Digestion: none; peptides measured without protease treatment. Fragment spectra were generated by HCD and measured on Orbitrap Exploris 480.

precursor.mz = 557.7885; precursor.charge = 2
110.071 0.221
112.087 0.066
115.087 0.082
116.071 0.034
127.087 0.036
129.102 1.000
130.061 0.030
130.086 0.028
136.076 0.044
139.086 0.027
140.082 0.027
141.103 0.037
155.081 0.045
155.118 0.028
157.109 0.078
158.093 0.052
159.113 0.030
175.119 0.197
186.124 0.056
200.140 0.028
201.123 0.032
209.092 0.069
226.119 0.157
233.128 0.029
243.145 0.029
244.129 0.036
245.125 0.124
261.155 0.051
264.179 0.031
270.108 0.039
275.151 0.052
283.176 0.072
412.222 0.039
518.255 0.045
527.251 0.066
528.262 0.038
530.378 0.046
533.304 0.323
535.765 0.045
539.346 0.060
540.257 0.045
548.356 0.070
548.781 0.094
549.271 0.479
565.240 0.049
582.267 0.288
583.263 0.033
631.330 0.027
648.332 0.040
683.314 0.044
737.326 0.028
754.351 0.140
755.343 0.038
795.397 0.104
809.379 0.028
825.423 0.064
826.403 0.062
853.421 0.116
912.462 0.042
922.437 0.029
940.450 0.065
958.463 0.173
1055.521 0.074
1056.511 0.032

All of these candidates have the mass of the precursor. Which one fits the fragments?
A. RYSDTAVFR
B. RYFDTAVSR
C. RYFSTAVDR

The answer is B. Count of matched b and y ions: 4 for A, 10 for B and 6 for C.

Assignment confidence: secure, 99%
Assignments: 175.119 y1; 533.304 y5; 648.332 y6; 795.397 y7; 958.463 y8; 582.267 b4; 683.314 b5; 754.351 b6; 853.421 b7; 940.450 b8; 157.109 y1-H2O; 158.093 y1-NH3; 245.125 y2-NH3; 565.240 b4-NH3; 737.326 b6-NH3; 922.437 b8-H2O; 825.423 a7; 912.462 a8; 548.781 parent-H2O++; 549.271 parent-NH3++; 112.087 immonium R-NH3; 136.076 immonium Y